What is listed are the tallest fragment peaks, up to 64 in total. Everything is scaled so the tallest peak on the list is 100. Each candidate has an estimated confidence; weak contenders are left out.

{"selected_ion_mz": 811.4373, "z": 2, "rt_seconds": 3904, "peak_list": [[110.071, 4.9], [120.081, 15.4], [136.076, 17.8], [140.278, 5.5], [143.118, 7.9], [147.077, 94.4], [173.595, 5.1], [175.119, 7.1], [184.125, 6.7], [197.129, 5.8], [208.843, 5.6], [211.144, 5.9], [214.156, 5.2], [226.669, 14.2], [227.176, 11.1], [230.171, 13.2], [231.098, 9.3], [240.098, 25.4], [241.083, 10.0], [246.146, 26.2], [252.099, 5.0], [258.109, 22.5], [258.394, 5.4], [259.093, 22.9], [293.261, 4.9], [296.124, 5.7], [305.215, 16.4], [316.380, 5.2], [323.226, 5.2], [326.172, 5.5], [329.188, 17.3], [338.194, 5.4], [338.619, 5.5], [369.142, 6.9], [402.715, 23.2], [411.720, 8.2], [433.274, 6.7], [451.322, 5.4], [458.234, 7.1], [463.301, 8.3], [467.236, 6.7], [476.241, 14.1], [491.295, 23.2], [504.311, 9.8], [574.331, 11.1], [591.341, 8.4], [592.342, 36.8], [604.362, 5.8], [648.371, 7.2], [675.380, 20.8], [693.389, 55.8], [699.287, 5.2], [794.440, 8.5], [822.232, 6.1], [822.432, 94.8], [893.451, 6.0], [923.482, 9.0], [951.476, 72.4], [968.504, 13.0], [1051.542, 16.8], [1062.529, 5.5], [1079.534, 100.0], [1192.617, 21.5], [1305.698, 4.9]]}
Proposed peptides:
  (tmtpro)-WTTEEQLLAVQ - 0.99
PTMs: a TMTpro tag on the N-terminus
Calculated mass: 1620.8684 Da
Mass error: -5.1 ppm
Bonds covered: 10 of 10
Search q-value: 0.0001
Measured neutral mass: 1620.860 Da
Specificity: one end was not made by the enzyme
Order not shown by the fragments: none
Peak annotations:
147.077	y1
246.146	y2
491.295	b1
592.342	b2
693.389	b3
822.432	b4
951.476	b5
1079.534	b6
1192.617	b7
1305.698	b8
574.331	b2-H2O
675.380	b3-H2O
463.301	a1
794.440	a4
923.482	a5
1051.542	a6
227.176	LL internal
231.098	TE internal
240.098	EQ-H2O internal
241.083	EE-H2O internal
258.109	EQ internal
259.093	EE internal
305.215	cleaved tag

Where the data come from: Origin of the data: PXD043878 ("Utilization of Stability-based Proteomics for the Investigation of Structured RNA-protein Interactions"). The sample analysed here came from Homo sapiens. Enzyme used for proteolysis: trypsin. Instrument: Orbitrap Exploris 480 (fragmentation by HCD).